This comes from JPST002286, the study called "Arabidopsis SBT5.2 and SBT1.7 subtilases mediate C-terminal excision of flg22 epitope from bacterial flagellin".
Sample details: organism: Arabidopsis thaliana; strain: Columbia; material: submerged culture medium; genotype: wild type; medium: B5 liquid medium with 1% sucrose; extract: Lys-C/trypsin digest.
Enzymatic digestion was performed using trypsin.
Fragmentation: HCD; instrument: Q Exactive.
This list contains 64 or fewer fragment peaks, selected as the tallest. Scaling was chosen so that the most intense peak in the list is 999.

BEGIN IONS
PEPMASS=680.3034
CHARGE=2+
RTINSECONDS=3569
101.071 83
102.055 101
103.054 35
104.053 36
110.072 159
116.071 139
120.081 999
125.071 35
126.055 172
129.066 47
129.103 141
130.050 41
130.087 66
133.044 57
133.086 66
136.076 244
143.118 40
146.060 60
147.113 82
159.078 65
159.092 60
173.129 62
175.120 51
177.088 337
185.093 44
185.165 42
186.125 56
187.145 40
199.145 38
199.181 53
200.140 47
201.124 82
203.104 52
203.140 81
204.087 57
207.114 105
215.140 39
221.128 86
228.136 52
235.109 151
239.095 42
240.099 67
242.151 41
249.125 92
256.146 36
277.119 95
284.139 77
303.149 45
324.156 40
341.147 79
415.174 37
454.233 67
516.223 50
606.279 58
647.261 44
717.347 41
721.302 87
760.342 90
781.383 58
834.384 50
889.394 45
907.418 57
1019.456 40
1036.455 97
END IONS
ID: YNHTMLFEFSA (firm)
Chemical formula: C63H86N14O18S | Precursor mass error: -3.1 ppm | Explained intensity: 50% | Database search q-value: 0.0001 | Order not fixed by the main ion series: Y1-H3, S10-A11
Assignments:
imm(F) 120.08
y2 177.09
imm(Y) 136.08
imm(H) 110.07
internal FS 235.11
internal FS-CO 207.11
imm(E) 102.06
b8 1036.46
internal FE 277.12
internal FE-CO 249.13
b6 760.34
y2-H2O 159.08
b7 907.42
b4 516.22
b7-H2O 889.39
b5 647.26
y3 324.16
b3 415.17
imm(M) 104.05